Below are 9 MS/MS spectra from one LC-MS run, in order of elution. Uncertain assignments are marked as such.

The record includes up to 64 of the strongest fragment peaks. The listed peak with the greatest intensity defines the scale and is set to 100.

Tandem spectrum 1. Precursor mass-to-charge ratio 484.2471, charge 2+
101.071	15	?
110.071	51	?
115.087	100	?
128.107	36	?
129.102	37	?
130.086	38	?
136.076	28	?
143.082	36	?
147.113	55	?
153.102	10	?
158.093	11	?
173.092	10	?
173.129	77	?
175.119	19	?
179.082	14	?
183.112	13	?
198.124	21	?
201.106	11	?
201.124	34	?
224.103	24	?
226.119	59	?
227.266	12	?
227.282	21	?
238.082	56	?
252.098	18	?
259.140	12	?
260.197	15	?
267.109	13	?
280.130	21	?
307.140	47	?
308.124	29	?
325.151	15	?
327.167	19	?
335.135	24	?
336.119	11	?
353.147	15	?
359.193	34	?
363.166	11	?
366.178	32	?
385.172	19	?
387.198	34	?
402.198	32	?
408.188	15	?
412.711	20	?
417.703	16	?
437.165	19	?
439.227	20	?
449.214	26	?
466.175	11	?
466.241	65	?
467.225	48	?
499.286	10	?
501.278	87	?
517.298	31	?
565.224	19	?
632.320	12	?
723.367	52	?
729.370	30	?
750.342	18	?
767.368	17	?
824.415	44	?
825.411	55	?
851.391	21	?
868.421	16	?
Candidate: unknown
Precursor neutral mass: 966.480 Da

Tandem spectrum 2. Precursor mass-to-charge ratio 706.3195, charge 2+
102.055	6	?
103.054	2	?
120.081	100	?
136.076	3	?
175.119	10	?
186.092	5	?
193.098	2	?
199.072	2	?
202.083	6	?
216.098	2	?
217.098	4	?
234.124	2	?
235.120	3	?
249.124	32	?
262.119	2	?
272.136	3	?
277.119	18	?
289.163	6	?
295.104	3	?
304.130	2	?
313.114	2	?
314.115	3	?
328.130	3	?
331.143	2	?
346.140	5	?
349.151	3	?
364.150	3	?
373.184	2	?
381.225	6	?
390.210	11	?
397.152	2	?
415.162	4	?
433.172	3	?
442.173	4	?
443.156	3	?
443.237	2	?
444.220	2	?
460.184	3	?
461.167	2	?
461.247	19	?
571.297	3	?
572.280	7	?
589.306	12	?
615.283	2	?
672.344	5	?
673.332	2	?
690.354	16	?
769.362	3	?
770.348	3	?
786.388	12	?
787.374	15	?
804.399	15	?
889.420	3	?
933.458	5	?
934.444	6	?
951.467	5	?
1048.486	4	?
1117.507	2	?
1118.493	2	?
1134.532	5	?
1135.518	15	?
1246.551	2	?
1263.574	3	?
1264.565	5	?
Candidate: unidentified
Precursor neutral mass: 1410.624 Da

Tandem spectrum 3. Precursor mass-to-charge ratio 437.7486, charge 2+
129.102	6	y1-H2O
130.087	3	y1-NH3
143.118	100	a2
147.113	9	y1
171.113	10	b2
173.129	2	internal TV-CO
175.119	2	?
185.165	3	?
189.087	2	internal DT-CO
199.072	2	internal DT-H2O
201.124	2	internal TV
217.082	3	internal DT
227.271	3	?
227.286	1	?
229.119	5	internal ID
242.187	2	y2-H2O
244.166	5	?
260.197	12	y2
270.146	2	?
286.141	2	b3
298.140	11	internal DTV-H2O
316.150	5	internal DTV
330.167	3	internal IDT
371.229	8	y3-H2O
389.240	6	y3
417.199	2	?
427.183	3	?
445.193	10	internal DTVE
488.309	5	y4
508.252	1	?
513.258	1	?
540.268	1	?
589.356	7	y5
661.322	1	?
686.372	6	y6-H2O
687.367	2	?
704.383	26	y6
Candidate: GIDTVELK, confident, 99%
Formula: C38H67N9O14
Precursor neutral mass: 873.483 Da
Residues whose order the peaks leave open: G1-I2

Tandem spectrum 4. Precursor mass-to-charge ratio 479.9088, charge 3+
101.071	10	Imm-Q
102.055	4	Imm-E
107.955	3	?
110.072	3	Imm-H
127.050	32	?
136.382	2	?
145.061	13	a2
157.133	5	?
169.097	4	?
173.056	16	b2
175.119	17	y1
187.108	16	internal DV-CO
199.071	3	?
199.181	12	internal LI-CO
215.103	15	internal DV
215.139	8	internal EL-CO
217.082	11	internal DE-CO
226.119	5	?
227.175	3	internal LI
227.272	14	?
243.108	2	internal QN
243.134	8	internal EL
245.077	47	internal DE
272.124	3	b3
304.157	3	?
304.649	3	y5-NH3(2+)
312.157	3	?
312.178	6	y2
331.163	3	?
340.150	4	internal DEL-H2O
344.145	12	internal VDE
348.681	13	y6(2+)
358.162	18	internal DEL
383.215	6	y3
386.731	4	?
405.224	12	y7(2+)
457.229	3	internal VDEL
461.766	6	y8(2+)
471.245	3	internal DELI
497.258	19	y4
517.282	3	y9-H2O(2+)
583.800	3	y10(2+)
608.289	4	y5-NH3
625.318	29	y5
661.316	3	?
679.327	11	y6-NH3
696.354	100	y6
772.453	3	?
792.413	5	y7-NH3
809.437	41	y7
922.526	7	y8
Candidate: GDVDELIAQNAHR, confident, 99%
Formula: C59H96N20O22
Precursor neutral mass: 1436.705 Da
Residues whose order the peaks leave open: G1-D2, D4-E5

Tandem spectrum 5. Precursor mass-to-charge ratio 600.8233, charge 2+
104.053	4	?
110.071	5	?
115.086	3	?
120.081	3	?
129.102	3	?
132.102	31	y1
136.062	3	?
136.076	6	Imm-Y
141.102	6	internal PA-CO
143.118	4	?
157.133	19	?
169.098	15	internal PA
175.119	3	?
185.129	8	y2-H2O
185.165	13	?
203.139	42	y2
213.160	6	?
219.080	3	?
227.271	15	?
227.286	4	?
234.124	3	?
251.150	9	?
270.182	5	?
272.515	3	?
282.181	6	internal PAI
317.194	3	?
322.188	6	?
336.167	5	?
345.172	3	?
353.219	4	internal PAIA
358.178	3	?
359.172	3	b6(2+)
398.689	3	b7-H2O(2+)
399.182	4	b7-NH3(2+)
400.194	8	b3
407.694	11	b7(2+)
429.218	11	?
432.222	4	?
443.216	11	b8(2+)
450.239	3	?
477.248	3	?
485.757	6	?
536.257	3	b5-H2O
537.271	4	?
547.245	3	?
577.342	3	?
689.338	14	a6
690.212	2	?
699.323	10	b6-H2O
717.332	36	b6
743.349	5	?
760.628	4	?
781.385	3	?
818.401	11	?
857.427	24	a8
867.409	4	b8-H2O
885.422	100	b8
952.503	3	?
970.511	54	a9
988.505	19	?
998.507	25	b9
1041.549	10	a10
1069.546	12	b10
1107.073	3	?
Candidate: ENRPGYPAIAI, confident, 99%
Formula: C54H85N15O16
Precursor neutral mass: 1199.632 Da
Residues whose order the peaks leave open: E1-R3, P4-Y6

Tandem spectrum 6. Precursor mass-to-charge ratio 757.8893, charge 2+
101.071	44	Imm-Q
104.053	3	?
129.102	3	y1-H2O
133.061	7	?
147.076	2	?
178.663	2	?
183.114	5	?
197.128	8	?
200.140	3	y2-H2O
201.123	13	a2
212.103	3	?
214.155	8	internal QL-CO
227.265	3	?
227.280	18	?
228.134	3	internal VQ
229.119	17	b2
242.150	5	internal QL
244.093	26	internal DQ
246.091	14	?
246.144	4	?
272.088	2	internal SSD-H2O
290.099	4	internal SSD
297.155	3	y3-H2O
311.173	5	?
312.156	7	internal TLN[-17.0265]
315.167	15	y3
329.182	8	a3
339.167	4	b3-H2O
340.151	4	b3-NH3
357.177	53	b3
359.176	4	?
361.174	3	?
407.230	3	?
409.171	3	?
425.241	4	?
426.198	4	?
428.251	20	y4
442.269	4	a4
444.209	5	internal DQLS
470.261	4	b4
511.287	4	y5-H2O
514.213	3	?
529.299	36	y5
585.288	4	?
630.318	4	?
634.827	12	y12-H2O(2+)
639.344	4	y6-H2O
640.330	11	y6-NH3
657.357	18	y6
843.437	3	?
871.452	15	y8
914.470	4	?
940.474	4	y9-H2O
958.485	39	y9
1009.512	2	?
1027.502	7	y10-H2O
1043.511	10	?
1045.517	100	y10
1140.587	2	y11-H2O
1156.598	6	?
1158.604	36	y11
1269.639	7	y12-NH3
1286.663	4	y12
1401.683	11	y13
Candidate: IDQLSSDVQTLN[-17.0265]AK, possible, 60%
Precursor neutral mass: 1513.764 Da

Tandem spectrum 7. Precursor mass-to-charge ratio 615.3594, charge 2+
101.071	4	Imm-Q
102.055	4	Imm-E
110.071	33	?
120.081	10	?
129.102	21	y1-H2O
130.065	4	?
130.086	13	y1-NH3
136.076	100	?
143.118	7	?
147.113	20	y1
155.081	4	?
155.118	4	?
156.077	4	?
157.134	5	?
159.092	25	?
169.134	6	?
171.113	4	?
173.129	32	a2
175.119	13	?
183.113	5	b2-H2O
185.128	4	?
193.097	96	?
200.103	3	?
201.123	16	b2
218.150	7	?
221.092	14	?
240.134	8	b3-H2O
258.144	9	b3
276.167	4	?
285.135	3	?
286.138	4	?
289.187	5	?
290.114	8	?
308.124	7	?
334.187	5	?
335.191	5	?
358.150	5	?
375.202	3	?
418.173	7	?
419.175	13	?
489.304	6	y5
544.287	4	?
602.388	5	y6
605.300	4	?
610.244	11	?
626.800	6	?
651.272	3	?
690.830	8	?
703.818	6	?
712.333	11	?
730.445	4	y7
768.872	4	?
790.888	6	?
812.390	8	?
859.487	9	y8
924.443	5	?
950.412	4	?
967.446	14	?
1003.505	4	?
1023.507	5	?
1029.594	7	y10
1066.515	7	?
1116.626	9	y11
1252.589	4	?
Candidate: ISGLEQLGATIK, confident, 99%
Formula: C54H96N14O18
Precursor neutral mass: 1228.704 Da
Residues whose order the peaks leave open: G8-I11

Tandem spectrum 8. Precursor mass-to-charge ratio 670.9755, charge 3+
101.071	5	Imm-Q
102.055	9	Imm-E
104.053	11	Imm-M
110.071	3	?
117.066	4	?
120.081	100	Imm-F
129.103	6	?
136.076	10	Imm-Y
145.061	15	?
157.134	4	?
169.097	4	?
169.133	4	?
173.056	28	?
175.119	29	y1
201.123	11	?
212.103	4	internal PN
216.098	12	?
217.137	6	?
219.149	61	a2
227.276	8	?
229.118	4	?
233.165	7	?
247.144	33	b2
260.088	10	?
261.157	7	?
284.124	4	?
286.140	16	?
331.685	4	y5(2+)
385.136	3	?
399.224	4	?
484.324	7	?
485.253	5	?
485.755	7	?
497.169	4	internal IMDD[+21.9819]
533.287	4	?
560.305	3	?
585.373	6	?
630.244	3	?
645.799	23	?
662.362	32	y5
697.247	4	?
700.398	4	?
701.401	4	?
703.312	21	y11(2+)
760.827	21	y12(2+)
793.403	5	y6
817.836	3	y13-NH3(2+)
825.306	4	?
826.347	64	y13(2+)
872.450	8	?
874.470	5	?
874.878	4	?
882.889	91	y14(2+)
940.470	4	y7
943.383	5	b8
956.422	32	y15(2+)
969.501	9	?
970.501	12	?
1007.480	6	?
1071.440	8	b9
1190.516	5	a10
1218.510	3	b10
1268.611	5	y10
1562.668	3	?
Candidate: VFIMDDAEQFMPNYLR and a sodium ion in place of a proton (+21.982 Da), position not fixed by the fragments, probable, 90%
Precursor neutral mass: 2009.905 Da

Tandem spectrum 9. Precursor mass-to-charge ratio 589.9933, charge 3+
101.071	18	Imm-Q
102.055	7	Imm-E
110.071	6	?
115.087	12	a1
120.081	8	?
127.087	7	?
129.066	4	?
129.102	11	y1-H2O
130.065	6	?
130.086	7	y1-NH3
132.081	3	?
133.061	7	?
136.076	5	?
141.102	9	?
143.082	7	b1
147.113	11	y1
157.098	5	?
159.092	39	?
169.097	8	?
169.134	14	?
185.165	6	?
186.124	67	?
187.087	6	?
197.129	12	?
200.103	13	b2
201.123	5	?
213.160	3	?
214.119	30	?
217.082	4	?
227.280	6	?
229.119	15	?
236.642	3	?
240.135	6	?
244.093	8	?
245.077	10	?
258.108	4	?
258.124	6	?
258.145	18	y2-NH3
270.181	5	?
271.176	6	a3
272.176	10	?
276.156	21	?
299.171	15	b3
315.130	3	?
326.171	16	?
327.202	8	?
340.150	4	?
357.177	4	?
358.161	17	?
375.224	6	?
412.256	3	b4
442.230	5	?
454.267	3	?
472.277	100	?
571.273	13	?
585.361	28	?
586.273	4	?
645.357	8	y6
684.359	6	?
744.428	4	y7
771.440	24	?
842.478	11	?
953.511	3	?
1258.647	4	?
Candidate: [+43.0058]-VGVIVGAEQQVAEVAQK, possible, 40%
Precursor neutral mass: 1766.958 Da

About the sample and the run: Digestion: trypsin. Fragmented using HCD.